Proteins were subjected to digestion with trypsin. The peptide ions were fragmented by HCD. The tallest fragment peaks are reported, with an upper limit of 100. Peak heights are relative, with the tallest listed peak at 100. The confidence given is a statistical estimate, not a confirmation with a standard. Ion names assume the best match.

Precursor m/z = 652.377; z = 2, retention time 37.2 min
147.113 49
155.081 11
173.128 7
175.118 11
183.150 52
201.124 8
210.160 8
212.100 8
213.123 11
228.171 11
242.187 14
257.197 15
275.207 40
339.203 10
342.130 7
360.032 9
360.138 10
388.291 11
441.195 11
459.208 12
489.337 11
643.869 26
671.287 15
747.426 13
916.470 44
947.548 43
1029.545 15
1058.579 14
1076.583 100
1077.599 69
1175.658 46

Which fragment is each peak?
y(1) +K 147.113
y(2) +K 275.207
y(3) +L 388.291
y(4) +T 489.337
y(6) +EE 747.426
y(8) +SL 947.548
y(9) +E 1076.583
y(10) +V 1175.658
b(2) +KV 228.171
b(8) 916.470
b(9) +L 1029.545
y(2)-H2O 257.197
y(9)-H2O 1058.579
b(2)-H2O 210.160
b(3)-H2O 339.203
prec-NH3²⁺ 643.869
internal SL-CO 173.128
internal SL 201.124
internal LK 242.187
internal EET-H2O 342.130
internal EET 360.138
internal ESLE 459.208

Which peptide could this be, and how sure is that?
KVESLEETLKK 99%

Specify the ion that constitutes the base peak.
The signal at m/z 1076.583 corresponds to y(9), namely the last 9 residues (ESLEETLKK), charge 1+.

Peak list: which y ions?
y1, y2, y3, y4, y6, y8, y9 and y10.

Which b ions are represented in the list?
b2, b8 and b9.

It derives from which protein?
Prostaglandin reductase 1 (PTGR1, A0A9L0S2F1), residues 195 to 205.